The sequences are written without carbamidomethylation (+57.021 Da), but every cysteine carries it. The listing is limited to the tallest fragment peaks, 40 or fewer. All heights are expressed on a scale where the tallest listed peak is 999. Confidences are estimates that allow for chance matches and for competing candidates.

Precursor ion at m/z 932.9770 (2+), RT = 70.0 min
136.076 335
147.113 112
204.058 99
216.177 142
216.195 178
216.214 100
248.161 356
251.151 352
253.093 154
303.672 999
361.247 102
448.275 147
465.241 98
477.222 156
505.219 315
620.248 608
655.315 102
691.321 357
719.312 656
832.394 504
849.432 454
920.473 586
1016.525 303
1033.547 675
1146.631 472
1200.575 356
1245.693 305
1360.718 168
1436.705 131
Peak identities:
m/z 136.08: imm. Y
m/z 147.11: y1
m/z 248.16: y2
m/z 253.09: internal HD
m/z 361.25: y3
m/z 448.28: y4
m/z 477.22: a4
m/z 505.22: b4
m/z 620.25: b5
m/z 691.32: a6
m/z 719.31: b6
m/z 832.39: b7
m/z 849.43: y9
m/z 920.47: y10
m/z 1016.53: b9
m/z 1033.55: y11
m/z 1146.63: y12
m/z 1245.69: y13
m/z 1360.72: y14
Proposed peptide: YGFHDVILAGGSEASITK (99%)
PTMs: none
Calculated mass: 1863.9367 Da
Error: +1.5 ppm
Intensity explained: 73%
Backbone bonds with an ion: 10 of 17
Measured neutral mass: 1863.939 Da
Order taken from the database: Y1-H4, G10-A14

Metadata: Sample from Streptococcus mutans serotype C. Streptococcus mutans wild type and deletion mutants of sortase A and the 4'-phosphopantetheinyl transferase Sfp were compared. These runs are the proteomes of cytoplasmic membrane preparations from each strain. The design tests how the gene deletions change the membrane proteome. Conditions of this sample: material: cytoplasmic membrane; medium: Terleckyj defined medium; genotype: wild type. Cleavage enzyme: trypsin. Instrument = Q Exactive HF.